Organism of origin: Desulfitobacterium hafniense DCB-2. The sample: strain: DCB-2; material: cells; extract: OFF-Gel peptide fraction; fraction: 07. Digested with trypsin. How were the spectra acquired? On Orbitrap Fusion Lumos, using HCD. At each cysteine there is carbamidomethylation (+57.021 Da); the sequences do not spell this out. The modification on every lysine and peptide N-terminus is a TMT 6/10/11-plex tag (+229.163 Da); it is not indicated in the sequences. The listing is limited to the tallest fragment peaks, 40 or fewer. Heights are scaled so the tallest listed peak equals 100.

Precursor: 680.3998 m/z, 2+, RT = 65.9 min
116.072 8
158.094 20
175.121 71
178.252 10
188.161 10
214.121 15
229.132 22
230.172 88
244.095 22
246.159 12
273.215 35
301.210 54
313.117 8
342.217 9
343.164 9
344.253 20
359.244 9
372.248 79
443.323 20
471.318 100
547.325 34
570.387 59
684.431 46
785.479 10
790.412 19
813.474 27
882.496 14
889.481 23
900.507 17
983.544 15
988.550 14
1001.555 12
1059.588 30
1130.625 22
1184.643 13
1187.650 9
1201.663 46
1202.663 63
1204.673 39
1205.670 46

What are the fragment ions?
m/z 175.121: y1+ +R
m/z 246.159: y2+ +A
m/z 359.244: y3+ +L
m/z 547.325: y5+ +ST
m/z 790.412: y7+ +NE
m/z 889.481: y8+ +V
m/z 988.550: y9+ +V
m/z 1059.588: y10+ +A
m/z 301.210: b1+ +A
m/z 372.248: b2+ +A
m/z 471.318: b3+ +V
m/z 570.387: b4+ +V
m/z 684.431: b5+ +N
m/z 813.474: b6+ +E
m/z 900.507: b7+ +S
m/z 1001.555: b8+ +T
m/z 158.094: y1-NH3+
m/z 229.132: y2-NH3+
m/z 342.217: y3-NH3+
m/z 882.496: b7-H2O+
m/z 983.544: b8-H2O+
m/z 273.215: a1+
m/z 344.253: a2+
m/z 443.323: a3+
m/z 785.479: a6+
m/z 214.121: int. VN
m/z 244.095: int. NE
m/z 343.164: int. VNE
m/z 230.172: tag ion

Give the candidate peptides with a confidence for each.
AAVVNESTLAR
Conf.: confident, 99%
Alternative assignments: none close